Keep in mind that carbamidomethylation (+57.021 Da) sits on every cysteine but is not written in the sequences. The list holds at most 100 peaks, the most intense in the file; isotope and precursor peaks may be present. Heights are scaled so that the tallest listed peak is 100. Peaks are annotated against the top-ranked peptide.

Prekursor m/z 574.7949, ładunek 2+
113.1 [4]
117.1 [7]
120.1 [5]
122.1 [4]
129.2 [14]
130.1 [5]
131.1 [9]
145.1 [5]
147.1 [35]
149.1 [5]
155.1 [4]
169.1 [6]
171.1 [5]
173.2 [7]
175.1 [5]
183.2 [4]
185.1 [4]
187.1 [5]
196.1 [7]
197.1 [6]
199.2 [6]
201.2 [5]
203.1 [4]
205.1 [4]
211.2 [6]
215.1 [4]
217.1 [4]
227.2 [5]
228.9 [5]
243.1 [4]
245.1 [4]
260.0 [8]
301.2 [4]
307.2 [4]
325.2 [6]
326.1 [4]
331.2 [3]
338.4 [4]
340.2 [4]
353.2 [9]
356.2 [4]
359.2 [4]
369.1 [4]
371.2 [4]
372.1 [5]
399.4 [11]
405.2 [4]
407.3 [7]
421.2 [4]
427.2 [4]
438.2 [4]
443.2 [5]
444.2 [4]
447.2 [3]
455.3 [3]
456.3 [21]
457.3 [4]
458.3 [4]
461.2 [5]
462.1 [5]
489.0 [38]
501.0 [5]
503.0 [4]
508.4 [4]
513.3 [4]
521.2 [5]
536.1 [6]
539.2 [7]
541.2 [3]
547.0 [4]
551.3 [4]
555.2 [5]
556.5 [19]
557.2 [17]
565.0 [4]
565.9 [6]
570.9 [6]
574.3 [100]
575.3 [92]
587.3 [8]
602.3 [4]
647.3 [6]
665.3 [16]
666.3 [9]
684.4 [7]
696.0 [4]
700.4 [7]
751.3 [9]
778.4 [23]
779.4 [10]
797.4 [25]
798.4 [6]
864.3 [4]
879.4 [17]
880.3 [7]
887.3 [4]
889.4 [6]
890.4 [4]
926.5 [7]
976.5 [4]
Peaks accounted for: 147.1 y1+, 407.3 y3+, 665.3 y5+, 778.4 y6+, 879.4 y7+, 976.5 y8+, 489.0 y8++, 173.2 b2+, 371.2 b4+, 889.4 b8+, 129.2 y1-H2O+, 243.1 y2-NH3+, 155.1 b2-H2O+, 353.2 b4-H2O+, 145.1 a2+, 565.9 parent-H2O++, 120.1 imm(F), 666.3 y5+ iso1, 779.4 y6+ iso1, 880.3 y7+ iso1, 890.4 b8+ iso1
First choice: DGPTLEEFLK
Reliability: 99%
Other contenders: nothing close
Elemental formula: C52H81N11O18
Monoisotopic mass: 1147.5761 Da
Matched intensity: 27%
Backbone bonds with an ion: 7 of 9
From protein: Protein NYNRIN (Nynrin, Q5DTZ0)
Observed mass: 1147.575 Da
Stretches of unproven order: D1-G2

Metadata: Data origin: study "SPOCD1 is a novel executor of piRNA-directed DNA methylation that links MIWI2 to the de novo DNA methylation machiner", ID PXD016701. Sample origin: Mus musculus. Experimental condition: material: foetal testis; time: embryonic day 16.5; genotype: wild type; treatment: benzonase; extract: anti-HA immunoprecipitation. Protease: trypsin. Mass spectrometer: Orbitrap Fusion Lumos. Fragmentation method: HCD. Low-resolution MS/MS; allow 0.5 m/z on fragment masses.